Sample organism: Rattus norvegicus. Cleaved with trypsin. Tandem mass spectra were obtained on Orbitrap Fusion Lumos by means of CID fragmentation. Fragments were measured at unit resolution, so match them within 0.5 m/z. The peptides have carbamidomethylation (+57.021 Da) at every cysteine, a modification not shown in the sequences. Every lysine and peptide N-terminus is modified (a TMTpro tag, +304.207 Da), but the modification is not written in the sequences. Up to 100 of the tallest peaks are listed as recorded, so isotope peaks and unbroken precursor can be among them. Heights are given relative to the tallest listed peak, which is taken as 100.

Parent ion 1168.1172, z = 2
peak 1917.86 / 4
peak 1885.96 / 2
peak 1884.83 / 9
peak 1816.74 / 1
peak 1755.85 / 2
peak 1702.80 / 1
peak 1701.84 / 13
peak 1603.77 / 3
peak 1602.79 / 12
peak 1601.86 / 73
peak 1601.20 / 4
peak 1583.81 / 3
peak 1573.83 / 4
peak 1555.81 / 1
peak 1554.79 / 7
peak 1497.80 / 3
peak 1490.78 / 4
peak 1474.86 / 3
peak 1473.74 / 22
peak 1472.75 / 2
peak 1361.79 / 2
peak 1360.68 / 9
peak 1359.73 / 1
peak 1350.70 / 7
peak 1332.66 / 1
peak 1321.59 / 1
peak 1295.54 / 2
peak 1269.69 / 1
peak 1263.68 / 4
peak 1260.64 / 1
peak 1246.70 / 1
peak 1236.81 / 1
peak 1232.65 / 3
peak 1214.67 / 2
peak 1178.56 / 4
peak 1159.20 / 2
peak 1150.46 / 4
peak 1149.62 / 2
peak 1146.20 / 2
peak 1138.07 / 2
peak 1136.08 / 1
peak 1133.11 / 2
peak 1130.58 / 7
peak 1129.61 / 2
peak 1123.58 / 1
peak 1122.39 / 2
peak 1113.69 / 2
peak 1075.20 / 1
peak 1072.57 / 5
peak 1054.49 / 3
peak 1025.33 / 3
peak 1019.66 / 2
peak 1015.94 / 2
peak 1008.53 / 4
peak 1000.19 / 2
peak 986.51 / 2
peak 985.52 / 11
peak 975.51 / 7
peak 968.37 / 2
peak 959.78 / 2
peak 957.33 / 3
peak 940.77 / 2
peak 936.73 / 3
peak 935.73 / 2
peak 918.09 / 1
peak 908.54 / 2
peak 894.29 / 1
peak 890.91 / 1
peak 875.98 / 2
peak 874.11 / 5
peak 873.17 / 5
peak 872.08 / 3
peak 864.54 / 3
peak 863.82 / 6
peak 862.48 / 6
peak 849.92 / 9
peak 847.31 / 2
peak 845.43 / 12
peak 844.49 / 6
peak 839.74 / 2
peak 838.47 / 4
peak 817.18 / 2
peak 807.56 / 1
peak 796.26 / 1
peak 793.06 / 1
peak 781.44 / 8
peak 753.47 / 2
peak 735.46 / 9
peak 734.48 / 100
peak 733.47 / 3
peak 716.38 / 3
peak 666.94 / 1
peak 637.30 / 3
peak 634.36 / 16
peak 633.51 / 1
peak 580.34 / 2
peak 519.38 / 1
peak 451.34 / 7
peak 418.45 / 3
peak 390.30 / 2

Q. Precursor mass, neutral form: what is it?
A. 2334.220 Da, which is the difference m/z − 1.00728 multiplied by 2.

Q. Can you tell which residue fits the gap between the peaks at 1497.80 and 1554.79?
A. They sit 56.99 apart, and that matches glycine (G) (residue mass 57.02).

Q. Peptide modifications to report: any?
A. Nope.

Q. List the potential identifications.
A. LTDFGFSCQLQPGEK
Reliability: almost certain

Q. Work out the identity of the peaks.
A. y1 451.34, b3 634.36, y3 637.30, y4-H2O 716.38, y4 734.48, y4 iso1 735.46, b4 781.44, b5 838.47, y5-H2O 844.49, y5-NH3 845.43, y5 862.48, y6 975.51, b6 985.52, b6 iso1 986.51, b7-H2O 1054.49, b7 1072.57, p-H2O++ 1159.20, b8 1232.65, y8 1263.68, y9 1350.70, b9 1360.68, b9 iso1 1361.79, b10 1473.74, b10 iso1 1474.86, y10 1497.80, y11 1554.79, y11 iso1 1555.81, a11 1573.83, b11-H2O 1583.81, b11 1601.86, b11 iso1 1602.79, y12 1701.84, y12 iso1 1702.80, b14 1884.83, b14 iso1 1885.96, y14 1917.86

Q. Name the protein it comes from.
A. Phosphorylase b kinase gamma catalytic chain, skeletal muscle/heart isoform (Phkg1, P13286), residues 166 to 180.

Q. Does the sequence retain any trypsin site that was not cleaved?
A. None.

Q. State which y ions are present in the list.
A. y1, y3, y4, y5, y6, y8, y9, y10, y11, y12 and y14.

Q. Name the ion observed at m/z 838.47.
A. That peak, m/z 838.47, is b5: the first 5 residues (LTDFG), charge 1+.